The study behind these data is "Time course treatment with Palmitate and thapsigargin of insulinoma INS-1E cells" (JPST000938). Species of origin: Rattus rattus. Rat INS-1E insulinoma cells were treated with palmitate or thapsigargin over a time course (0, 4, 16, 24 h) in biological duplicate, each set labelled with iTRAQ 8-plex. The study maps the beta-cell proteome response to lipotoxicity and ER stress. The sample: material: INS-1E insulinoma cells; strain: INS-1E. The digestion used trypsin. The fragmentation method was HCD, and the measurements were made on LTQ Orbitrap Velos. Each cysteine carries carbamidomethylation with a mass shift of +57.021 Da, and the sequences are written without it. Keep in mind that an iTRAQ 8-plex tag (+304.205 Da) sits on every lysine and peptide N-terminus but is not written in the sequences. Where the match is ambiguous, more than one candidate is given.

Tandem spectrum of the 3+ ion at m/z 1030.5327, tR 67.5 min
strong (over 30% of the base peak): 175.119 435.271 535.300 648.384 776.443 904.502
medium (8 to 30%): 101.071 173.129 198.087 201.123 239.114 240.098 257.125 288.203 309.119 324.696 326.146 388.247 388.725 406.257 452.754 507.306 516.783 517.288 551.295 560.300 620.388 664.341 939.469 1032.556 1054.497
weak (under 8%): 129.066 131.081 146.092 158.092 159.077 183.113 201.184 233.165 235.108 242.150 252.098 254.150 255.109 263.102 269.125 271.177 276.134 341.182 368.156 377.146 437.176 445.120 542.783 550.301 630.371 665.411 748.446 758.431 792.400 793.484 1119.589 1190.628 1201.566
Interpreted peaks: 175.119 -> y1 +R | 288.203 -> y2 +L | 435.271 -> y3 +F | 550.301 -> y4 +D | 664.341 -> y5 +N | 792.400 -> y6 +Q | 939.469 -> y7 +F | 1054.497 -> y8 +D | 1201.566 -> y9 +F | 406.257 -> b1 +T | 535.300 -> b2 +E | 648.384 -> b3 +I | 776.443 -> b4 +Q | 904.502 -> b5 +Q | 1032.556 -> b6 +Q | 1119.589 -> b7 +S | 1190.628 -> b8 +A | 158.092 -> y1-NH3 | 271.177 -> y2-NH3 | 517.288 -> b2-H2O | 630.371 -> b3-H2O | 758.431 -> b4-H2O | 507.306 -> a2 | 620.388 -> a3 | 748.446 -> a4 | 131.081 -> int(SA-CO) | 159.077 -> int(SA) | 173.129 -> int(LS-CO) | 183.113 -> int(LS-H2O) | 201.123 -> int(LS) | 235.108 -> int(FD-CO) | 242.150 -> int(IQ) | 257.125 -> int(QQ) | 263.102 -> int(FD) | 276.134 -> int(FQ) | 377.146 -> int(NDF) | 101.071 -> imm Q
Assignment: TEIQQQSALSLLNGTFDFQNDFLR - high, 99%
Mods: only the fixed ones
Molecular formula: C130[13C]7H213N36[15N]O44
Theoretical neutral mass: 3088.5772 Da
Precursor error: -0.3 ppm
Intensity explained: 73%
Protein match: Signal recognition particle receptor subunit alpha (Srpra, Q3KRC3)
Residues: 96-119